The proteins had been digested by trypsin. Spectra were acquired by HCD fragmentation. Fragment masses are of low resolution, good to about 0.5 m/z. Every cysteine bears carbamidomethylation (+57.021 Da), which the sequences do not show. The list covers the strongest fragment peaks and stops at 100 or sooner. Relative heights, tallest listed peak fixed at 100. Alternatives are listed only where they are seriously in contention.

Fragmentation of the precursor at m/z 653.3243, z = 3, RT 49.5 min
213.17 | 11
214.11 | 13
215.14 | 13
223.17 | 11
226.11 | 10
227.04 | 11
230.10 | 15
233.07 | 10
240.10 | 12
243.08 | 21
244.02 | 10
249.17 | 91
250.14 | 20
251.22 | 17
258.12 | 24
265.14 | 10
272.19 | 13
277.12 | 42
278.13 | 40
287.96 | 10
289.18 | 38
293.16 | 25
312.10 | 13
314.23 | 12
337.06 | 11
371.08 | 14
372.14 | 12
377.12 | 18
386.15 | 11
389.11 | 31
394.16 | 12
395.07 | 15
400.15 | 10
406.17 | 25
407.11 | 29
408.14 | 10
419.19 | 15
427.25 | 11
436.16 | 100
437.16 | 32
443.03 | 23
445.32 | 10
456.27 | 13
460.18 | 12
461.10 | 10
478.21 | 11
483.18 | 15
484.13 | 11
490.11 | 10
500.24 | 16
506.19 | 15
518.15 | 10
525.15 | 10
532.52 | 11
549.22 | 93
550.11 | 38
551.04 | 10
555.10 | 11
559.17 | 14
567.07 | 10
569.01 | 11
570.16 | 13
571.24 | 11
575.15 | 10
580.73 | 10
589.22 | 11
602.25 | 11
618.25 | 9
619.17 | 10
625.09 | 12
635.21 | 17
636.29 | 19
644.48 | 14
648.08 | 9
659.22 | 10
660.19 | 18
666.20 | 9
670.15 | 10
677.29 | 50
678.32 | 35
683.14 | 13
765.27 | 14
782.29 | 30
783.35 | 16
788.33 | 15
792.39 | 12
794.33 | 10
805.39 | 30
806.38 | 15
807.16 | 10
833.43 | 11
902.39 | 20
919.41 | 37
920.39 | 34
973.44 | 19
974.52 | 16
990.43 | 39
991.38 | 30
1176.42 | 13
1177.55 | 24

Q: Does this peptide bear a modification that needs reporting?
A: No, nothing to report.

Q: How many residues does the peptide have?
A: Peptide length = 15 residues.

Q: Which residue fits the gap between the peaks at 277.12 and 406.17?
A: Taking the difference yields 129.05, in agreement with glutamate (E), residue mass 129.04.

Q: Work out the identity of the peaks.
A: a2+ (249.17), b2+ (277.12), y2+ (289.18), b3+ (406.17), y3-NH3+ (419.19), y3+ (436.16), y3+ isotope (437.16), y7++ (460.18), y4+ (549.22), y4+ isotope (550.11), b5-NH3+ (666.20), y5+ (677.29), b6-NH3+ (765.27), b6+ (782.29), b6+ isotope (783.35), y6-NH3+ (788.33), y6+ (805.39), y6+ isotope (806.38), y7+ (919.41), y8+ (990.43), y8+ isotope (991.38)

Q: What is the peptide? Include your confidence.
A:
1. LYEYNVWANQQIFNR: 0.99

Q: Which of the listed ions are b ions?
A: b2, b3 and b6.

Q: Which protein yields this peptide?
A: Protein DinB (dinB, Q02886), residues 8 to 22.